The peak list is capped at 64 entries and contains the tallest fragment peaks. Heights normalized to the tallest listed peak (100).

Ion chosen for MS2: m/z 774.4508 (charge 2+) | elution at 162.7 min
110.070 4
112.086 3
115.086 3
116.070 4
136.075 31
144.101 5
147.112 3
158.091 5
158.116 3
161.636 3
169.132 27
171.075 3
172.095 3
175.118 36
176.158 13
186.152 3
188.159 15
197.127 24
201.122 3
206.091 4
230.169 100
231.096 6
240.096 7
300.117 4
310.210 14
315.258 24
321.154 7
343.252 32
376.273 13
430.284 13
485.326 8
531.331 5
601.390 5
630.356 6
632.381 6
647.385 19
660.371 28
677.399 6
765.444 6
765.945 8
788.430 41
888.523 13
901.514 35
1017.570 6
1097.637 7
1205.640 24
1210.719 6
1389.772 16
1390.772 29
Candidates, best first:
  (+229.16)-LSTEQIPVLYR | very high, 99%
Modifications: a TMT 6/10/11-plex tag on the N-terminus | Precursor error: -3.3 ppm | Cleavages seen: 9 of 10 | From protein: Glutamine--fructose-6-phosphate aminotransferase [isomerizing] 2 (Gfpt2, Q4KMC4) | Species: Rattus norvegicus
Interpreted peaks: 112.086 -> R-NH3 immonium; 136.075 -> Y immonium; 158.091 -> y1-NH3; 169.132 -> int PV-CO; 175.118 -> y1; 197.127 -> int PV; 230.169 -> intact tag; 231.096 -> int TE; 310.210 -> int IPV; 315.258 -> a1; 321.154 -> y2-NH3; 343.252 -> b1; 430.284 -> b2; 531.331 -> b3; 630.356 -> y5-NH3; 632.381 -> a4; 647.385 -> y5; 660.371 -> b4; 765.444 -> precursor-H2O²⁺; 765.945 -> precursor-NH3²⁺; 788.430 -> b5; 888.523 -> y7; 901.514 -> b6; 1017.570 -> y8; 1097.637 -> b8; 1205.640 -> y10; 1210.719 -> b9

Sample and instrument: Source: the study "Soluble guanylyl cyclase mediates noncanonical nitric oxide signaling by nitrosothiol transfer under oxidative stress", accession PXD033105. The study covers Mus musculus and Rattus norvegicus. Cleaved with trypsin. Source instrument: Q Exactive HF.